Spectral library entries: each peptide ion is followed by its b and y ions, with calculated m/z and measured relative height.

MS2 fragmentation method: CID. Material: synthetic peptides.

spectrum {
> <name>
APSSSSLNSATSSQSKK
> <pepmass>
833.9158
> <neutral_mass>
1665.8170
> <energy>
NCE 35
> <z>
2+
256.1292 <1.87> "b3"
275.2078 <2.99> "y2"
343.1612 <4.10> "b4"
362.2398 <13.54> "y3"
430.1932 <7.21> "b5"
462.2433 <4.64> "y9²⁺"
490.2984 <6.61> "y4"
517.2253 <2.60> "b6"
519.2647 <2.16> "y10²⁺"
577.3304 <27.44> "y5"
619.3228 <10.78> "y12²⁺"
630.3093 <19.78> "b7"
662.8388 <19.19> "y13²⁺"
664.3624 <31.86> "y6"
706.3548 <46.51> "y14²⁺"
744.3522 <19.82> "b8"
749.8708 <57.08> "y15²⁺"
760.8630 <11.26> "b16²⁺"
765.4101 <66.94> "y7"
798.3972 <100.00> "y16²⁺"
836.4472 <0.67> "y8"
902.4214 <8.01> "b10"
923.4792 <76.07> "y9"
1003.4691 <10.84> "b11"
1037.5222 <97.66> "y10"
1090.5011 <6.09> "b12"
1150.6062 <39.87> "y11"
1237.6383 <43.07> "y12"
1305.5917 <13.83> "b14"
1324.6703 <22.90> "y13"
1392.6238 <9.16> "b15"
1411.7023 <10.25> "y14"
1498.7344 <16.20> "y15"
1520.7188 <15.03> "b16"
}

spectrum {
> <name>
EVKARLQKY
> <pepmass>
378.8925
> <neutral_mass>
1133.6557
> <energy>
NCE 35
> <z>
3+
179.1103 <0.15> "b3²⁺"
182.0812 <25.58> "y1"
229.1183 <4.41> "b2"
292.6794 <0.16> "b5²⁺"
310.1761 <0.46> "y2"
354.2136 <2.73> "y5²⁺"
389.7321 <38.28> "y6²⁺"
413.2507 <2.84> "b7²⁺"
438.2347 <0.24> "y3"
453.7796 <62.85> "y7²⁺"
477.2982 <100.00> "b8²⁺"
503.3138 <2.44> "y8²⁺"
551.3188 <2.99> "y4"
707.4199 <0.21> "y5"
825.4941 <0.60> "b7"
}

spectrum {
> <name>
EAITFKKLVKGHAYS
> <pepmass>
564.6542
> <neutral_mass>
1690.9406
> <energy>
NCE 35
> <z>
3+
201.0870 <5.78> "b2"
239.1082 <0.35> "y4²⁺"
269.1132 <26.32> "y2"
314.1711 <3.22> "b3"
331.6665 <2.56> "y6²⁺"
340.1503 <3.69> "y3"
381.2007 <5.48> "y7²⁺"
409.7422 <2.02> "b7²⁺"
415.2187 <3.70> "b4"
437.7427 <16.52> "y8²⁺"
466.2842 <5.27> "b8²⁺"
477.2092 <4.33> "y4"
501.7902 <13.59> "y9²⁺"
515.8184 <13.00> "b9²⁺"
534.2307 <15.94> "y5"
579.8659 <5.38> "b10²⁺"
608.3766 <1.85> "b11²⁺"
639.3719 <27.73> "y11²⁺"
662.3256 <16.47> "y6"
676.9061 <13.32> "b12²⁺"
689.8957 <100.00> "y12²⁺"
690.3821 <100.00> "b6"
712.4246 <69.92> "b13²⁺"
746.4377 <66.95> "y13²⁺"
761.3940 <11.63> "y7"
781.9563 <6.35> "y14²⁺"
793.9563 <25.18> "b14²⁺"
818.4771 <5.57> "b7"
874.4781 <6.01> "y8"
931.5612 <0.87> "b8"
1002.5731 <1.69> "y9"
1030.6295 <1.54> "b9"
1130.6681 <0.19> "y10"
1277.7365 <0.12> "y11"
}

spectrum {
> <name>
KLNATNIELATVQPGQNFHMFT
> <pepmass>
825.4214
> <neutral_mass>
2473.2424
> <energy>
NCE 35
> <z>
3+
242.1863 <0.12> "b2"
267.1339 <0.36> "y2"
268.1203 <0.86> "y4²⁺"
356.2292 <1.06> "b3"
378.2242 <0.74> "b7²⁺"
398.1744 <1.87> "y3"
427.2664 <1.77> "b4"
442.7455 <1.04> "b8²⁺"
491.2160 <0.86> "y8²⁺"
499.2875 <3.90> "b9²⁺"
528.3140 <2.34> "b5"
534.8060 <3.10> "b10²⁺"
535.2333 <7.32> "y4"
539.7424 <26.81> "y9²⁺"
585.3299 <22.60> "b11²⁺"
603.7717 <17.97> "y10²⁺"
634.8641 <19.86> "b12²⁺"
642.3569 <8.08> "b6"
653.3058 <4.79> "y11²⁺"
682.3018 <8.45> "y5"
698.8934 <55.57> "b13²⁺"
703.8297 <5.98> "y12²⁺"
739.3483 <4.82> "y13²⁺"
747.4197 <11.24> "b14²⁺"
755.4410 <10.89> "b7"
775.9305 <5.73> "b15²⁺"
796.3447 <11.90> "y6"
839.9598 <5.93> "b16²⁺"
860.4116 <4.07> "y15²⁺"
884.4836 <7.71> "b8"
896.9813 <5.14> "b17²⁺"
924.4033 <3.40> "y7"
970.5154 <10.89> "b18²⁺"
973.9751 <2.47> "y17²⁺"
981.4247 <4.10> "y8"
997.5677 <5.88> "b9"
1024.4989 <5.69> "y18²⁺"
1039.0449 <6.59> "b19²⁺"
1068.6047 <13.53> "b10"
1078.4774 <100.00> "y9"
1104.5652 <10.97> "b20²⁺"
1117.0389 <1.91> "y20²⁺"
1169.6525 <8.23> "b11"
1173.5809 <2.15> "y21²⁺"
1178.0994 <8.04> "b21²⁺"
1206.5360 <28.37> "y10"
1268.7208 <11.45> "b12"
1305.6045 <1.75> "y11"
1396.7794 <16.65> "b13"
1406.6521 <1.51> "y12"
1477.6892 <0.14> "y13"
1493.8323 <0.09> "b14"
1550.8536 <0.25> "b15"
1590.7733 <0.08> "y14"
1719.8159 <0.04> "y15"
}

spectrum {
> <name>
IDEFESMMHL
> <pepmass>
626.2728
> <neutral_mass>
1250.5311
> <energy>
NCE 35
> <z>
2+
229.1183 <28.32> "b2"
269.1608 <20.17> "y2"
309.6405 <0.06> "y5²⁺"
358.1609 <26.59> "b3"
374.1618 <1.95> "y6²⁺"
400.2013 <25.76> "y3"
505.2293 <23.82> "b4"
512.2173 <7.61> "y8²⁺"
531.2418 <37.62> "y4"
618.2738 <58.74> "y5"
634.2719 <15.62> "b5"
721.3039 <9.02> "b6"
747.3164 <100.00> "y6"
852.3444 <11.41> "b7"
894.3848 <79.79> "y7"
983.3849 <9.55> "b8"
1023.4274 <83.54> "y8"
1120.4438 <7.24> "b9"
1138.4543 <31.86> "y9"
}

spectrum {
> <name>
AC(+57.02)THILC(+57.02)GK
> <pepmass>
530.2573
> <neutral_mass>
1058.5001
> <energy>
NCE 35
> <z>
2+
204.1343 <15.98> "y2"
232.0750 <16.93> "b2"
239.1281 <5.83> "y4²⁺"
292.1365 <2.28> "b5²⁺"
333.1227 <5.31> "b3"
348.6785 <1.17> "b6²⁺"
364.1649 <58.15> "y3"
364.1996 <58.15> "y6²⁺"
414.7234 <51.51> "y7²⁺"
457.2046 <4.63> "b8²⁺"
470.1816 <24.49> "b4"
477.2490 <81.64> "y4"
494.7388 <42.29> "y8²⁺"
583.2657 <39.82> "b5"
590.3331 <57.67> "y5"
696.3497 <39.31> "b6"
727.3920 <67.09> "y6"
828.4396 <100.00> "y7"
856.3804 <20.78> "b7"
913.4019 <17.33> "b8"
988.4703 <0.71> "y8"
}

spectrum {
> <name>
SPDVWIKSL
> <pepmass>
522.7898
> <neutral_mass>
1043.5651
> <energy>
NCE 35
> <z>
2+
185.0921 <5.25> "b2"
219.1339 <17.71> "y2"
300.1190 <23.73> "b3"
323.6998 <1.46> "y5²⁺"
347.2289 <26.66> "y3"
373.2340 <2.52> "y6²⁺"
399.1874 <38.04> "b4"
413.7265 <4.52> "b7²⁺"
430.7475 <3.06> "y7²⁺"
457.2425 <90.38> "b8²⁺"
460.3130 <25.61> "y4"
479.2738 <100.00> "y8²⁺"
585.2667 <17.05> "b5"
646.3923 <80.57> "y5"
698.3508 <31.32> "b6"
745.4607 <11.13> "y6"
826.4457 <22.42> "b7"
860.4876 <16.36> "y7"
913.4778 <15.60> "b8"
957.5404 <0.18> "y8"
}

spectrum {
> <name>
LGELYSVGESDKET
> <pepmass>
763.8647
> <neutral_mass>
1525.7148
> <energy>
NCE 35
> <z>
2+
249.1081 <3.96> "y2"
300.1554 <18.41> "b3"
377.2031 <8.34> "y3"
413.2395 <15.99> "b4"
476.2169 <0.99> "y9²⁺"
492.2300 <9.09> "y4"
557.7486 <2.97> "y10²⁺"
576.3028 <22.86> "b5"
579.2620 <34.74> "y5"
614.2906 <5.10> "y11²⁺"
639.8143 <3.39> "b12²⁺"
663.3348 <10.08> "b6"
678.8119 <5.79> "y12²⁺"
704.3356 <100.00> "b13²⁺"
707.3226 <4.37> "y13²⁺"
708.3046 <16.09> "y6"
819.4247 <3.52> "b8"
864.3945 <30.03> "y8"
948.4673 <12.92> "b9"
951.4266 <71.68> "y9"
1035.4993 <4.74> "b10"
1114.4899 <41.92> "y10"
1150.5262 <11.05> "b11"
1227.5740 <12.44> "y11"
1278.6212 <22.80> "b12"
1356.6166 <1.17> "y12"
1407.6638 <4.54> "b13"
1413.6379 <0.83> "y13"
}